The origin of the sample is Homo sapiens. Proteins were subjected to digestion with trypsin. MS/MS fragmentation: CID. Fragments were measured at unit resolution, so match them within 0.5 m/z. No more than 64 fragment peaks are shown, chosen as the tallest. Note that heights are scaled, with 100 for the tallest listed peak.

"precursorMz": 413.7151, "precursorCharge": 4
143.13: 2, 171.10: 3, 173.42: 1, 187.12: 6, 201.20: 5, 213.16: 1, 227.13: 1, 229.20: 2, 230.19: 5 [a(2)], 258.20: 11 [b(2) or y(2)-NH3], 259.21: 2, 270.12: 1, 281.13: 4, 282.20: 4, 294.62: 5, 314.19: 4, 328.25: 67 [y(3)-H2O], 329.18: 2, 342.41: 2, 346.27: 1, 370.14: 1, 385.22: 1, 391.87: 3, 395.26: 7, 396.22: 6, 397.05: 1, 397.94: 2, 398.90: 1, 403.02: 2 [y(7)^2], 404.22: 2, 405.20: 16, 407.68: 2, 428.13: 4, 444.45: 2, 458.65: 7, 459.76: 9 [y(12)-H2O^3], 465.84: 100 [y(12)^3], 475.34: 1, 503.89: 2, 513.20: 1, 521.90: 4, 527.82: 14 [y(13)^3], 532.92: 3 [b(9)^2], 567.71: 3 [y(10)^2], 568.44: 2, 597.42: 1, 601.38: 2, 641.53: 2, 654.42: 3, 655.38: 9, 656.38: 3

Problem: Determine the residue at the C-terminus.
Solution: Lysine [K].

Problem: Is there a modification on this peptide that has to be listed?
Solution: Yes - oxidation on M4.

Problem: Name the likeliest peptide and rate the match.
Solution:
1. AWLM[+15.9949]SDKTDLEAKK - almost certain, 99%